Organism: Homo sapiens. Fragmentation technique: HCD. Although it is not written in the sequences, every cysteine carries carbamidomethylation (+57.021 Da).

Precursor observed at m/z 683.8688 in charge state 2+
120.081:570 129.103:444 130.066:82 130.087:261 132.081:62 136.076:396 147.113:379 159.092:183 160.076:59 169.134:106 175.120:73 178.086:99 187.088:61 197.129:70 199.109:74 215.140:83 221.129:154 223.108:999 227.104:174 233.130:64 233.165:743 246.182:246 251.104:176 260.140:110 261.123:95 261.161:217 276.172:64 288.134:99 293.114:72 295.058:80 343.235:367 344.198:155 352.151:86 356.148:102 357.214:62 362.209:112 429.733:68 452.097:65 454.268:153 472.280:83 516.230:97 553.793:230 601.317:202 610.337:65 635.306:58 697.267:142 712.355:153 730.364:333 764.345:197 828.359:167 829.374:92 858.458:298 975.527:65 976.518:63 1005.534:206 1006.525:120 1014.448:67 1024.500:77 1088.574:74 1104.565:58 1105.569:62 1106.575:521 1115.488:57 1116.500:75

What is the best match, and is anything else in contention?
#1 FITFKEEEPVK	confident

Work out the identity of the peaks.
147.11 is y1 +K | 246.18 is y2 +V | 343.24 is y3 +P | 472.28 is y4 +E | 601.32 is y5 +E | 730.36 is y6 +E | 858.46 is y7 +K | 429.73 is y7++ | 1005.53 is y8 +F | 1106.58 is y9 +T | 553.79 is y9++ | 610.34 is y10++ +I | 261.16 is b2 +FI | 362.21 is b3 +T | 1024.50 is b8 | 129.10 is y1-H2O | 130.09 is y1-NH3 | 454.27 is y4-H2O | 712.36 is y6-H2O | 1088.57 is y9-H2O | 344.20 is b3-H2O | 233.17 is a2 | 169.13 is PV-CO internal | 197.13 is PV internal | 199.11 is EP-CO internal | 215.14 is IT internal | 227.10 is EP internal | 276.17 is FK internal | 356.15 is EEP internal | 516.23 is KEEE internal | 120.08 is immonium F

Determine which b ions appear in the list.
b2, b3 and b8.

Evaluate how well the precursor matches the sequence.
Compared with the calculated m/z (683.8663), the error amounts to +3.7 ppm.

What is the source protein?
Heterogeneous nuclear ribonucleoprotein D0 (HNRNPD, Q14103), residues 227 to 237 (not unique: other genes encoding it, 1).